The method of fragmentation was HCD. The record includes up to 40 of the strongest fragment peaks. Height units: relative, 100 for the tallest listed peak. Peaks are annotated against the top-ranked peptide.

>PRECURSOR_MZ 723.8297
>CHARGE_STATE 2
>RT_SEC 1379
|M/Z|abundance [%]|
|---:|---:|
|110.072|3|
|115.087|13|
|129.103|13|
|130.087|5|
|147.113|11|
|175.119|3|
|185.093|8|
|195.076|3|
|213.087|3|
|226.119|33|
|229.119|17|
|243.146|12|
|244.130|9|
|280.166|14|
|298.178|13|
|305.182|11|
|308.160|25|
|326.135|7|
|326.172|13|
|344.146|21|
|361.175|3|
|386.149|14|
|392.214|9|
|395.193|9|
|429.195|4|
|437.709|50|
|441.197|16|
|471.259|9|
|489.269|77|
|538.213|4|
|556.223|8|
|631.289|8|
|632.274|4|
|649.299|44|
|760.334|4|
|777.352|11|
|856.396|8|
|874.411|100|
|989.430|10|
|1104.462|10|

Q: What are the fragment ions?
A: y1 +K 147.113 | y3 +GT 305.182 | y4 +S 392.214 | y5 +P 489.269 | y6 +C(cam) 649.299 | y7 +Q 777.352 | y8 +P 874.411 | y8 2+ 437.709 | y9 +D 989.430 | y10 +D 1104.462 | y1-H2O 129.103 | y1-NH3 130.087 | y5-H2O 471.259 | y6-H2O 631.289 | y6-NH3 632.274 | y7-NH3 760.334 | y8-H2O 856.396 | y8-NH3 2+ 429.195 | b2-NH3 213.087 | b3-NH3 326.172 | b4-NH3 441.197 | b5-NH3 556.223 | int PS 185.093 | int PQ 226.119 | int ID 229.119 | int IDD 344.146 | int PQC(cam) 386.149

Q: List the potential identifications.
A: QTIDDPQC(cam)PSGTK, 99%

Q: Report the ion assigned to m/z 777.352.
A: The peak at m/z 777.352 is y7: the last 7 residues (QCPSGTK), charge 1+.

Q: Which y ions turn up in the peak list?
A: y1, y3, y4, y5, y6, y7, y8, y9 and y10.

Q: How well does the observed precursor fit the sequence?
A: The mass error is -0.6 ppm, as the calculated m/z is 723.8301.

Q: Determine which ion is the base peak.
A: Assignment for m/z 874.411: y8, i.e. the last 8 residues (PQCPSGTK), charge 1+.